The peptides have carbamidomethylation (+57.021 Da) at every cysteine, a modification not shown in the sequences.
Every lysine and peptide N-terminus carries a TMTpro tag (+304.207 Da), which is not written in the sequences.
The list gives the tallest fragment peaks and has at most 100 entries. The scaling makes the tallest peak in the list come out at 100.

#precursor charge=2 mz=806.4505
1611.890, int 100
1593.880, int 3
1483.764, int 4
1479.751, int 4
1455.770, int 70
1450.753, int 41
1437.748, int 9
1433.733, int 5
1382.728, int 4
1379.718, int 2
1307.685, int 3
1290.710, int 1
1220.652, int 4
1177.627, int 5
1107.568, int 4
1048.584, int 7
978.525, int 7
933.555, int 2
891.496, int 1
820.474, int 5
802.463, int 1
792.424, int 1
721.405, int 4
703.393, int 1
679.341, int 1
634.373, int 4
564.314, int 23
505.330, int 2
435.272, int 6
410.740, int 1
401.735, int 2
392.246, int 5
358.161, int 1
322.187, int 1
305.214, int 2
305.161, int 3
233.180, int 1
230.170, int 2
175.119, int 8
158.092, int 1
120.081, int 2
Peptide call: SIESVLDELFR
ID confidence: 0.99
Mods: only the fixed ones; Chemical formula: C66[13C]7H119N15[15N]2O23; Error: +1.5 ppm; Share of listed intensity explained: 58%; Backbone bonds with an ion: 10 of 10; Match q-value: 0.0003; Measured neutral mass: 1610.886 Da; Stretches of unproven order: none
Peaks accounted for:
mz,ion
1611.890,prec
564.314,y4
175.119,y1
1048.584,b7
978.525,y8
435.272,y3
1177.627,b8
820.474,b5
392.246,b1
721.405,b4
634.373,b3
1107.568,y9
1220.652,y10
305.161,y2-NH3
505.330,b2
933.555,b6
120.081,imm(F)
305.214,cleaved tag
792.424,y6
679.341,y5
891.496,y7
802.463,b5-H2O
703.393,b4-H2O
1290.710,b9
158.092,y1-NH3
358.161,internal-LDE
322.187,y2

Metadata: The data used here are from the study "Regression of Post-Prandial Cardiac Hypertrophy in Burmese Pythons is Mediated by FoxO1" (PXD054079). Organism(s): Python bivittatus. Recorded for this sample: material: heart ventricle tissue; mixed: pooled feeding timepoints (TMT multiplex). Digestion enzyme: trypsin. Spectra were acquired on Q Exactive HF-X. Fragment peaks have been charge-reduced to 1+ wherever their charge could be determined.